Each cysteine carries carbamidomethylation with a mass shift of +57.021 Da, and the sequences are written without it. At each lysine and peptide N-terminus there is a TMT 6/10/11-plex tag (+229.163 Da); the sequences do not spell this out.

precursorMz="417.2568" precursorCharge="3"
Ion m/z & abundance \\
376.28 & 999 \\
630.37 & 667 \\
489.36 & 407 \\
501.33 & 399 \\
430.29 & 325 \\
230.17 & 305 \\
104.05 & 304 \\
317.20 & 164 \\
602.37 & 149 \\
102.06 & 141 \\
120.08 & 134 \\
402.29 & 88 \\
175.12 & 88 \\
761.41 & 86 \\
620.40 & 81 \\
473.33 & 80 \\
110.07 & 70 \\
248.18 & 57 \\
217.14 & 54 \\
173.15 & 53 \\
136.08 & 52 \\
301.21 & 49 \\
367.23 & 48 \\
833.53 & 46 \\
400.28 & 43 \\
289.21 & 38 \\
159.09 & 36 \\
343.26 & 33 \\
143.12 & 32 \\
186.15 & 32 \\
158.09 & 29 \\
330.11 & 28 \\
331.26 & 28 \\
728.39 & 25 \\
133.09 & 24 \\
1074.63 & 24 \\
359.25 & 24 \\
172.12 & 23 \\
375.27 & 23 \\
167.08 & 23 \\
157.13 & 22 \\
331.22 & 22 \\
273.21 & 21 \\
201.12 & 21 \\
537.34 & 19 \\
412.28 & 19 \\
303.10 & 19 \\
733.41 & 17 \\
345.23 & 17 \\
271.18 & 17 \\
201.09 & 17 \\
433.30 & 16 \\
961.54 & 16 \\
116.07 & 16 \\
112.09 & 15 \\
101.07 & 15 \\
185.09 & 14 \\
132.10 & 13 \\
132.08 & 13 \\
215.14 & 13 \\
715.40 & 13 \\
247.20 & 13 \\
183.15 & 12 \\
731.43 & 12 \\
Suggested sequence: SLAEMIK (0.99)
Modified residues: only the fixed ones
Matched intensity: 76%
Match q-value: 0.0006
Taxon: Cupriavidus necator
Precursor neutral mass: 1248.749 Da
Fragment matches:
| m/z | ion |
|---|---|
| 102.06 | imm. E |
| 104.05 | imm. M |
| 201.09 | internal-AE |
| 230.17 | intact tag |
| 289.21 | a1 |
| 317.20 | b1 |
| 359.25 | y1-NH3 |
| 376.28 | y1 |
| 402.29 | a2 |
| 412.28 | b2-H2O |
| 430.29 | b2 |
| 473.33 | a3 |
| 489.36 | y2 |
| 501.33 | b3 |
| 602.37 | a4 |
| 620.40 | y3 |
| 630.37 | b4 |
| 731.43 | y4-H2O |
| 733.41 | a5 |
| 761.41 | b5 |

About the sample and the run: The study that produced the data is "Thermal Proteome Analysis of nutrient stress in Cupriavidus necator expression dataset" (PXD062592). The biological material was derived from Cupriavidus necator H16. Experimental condition: strain: H16; material: cells. The digest was prepared with trypsin. MS used: Q Exactive. Where isotope peaks gave a fragment's charge, it was converted to its singly charged m/z.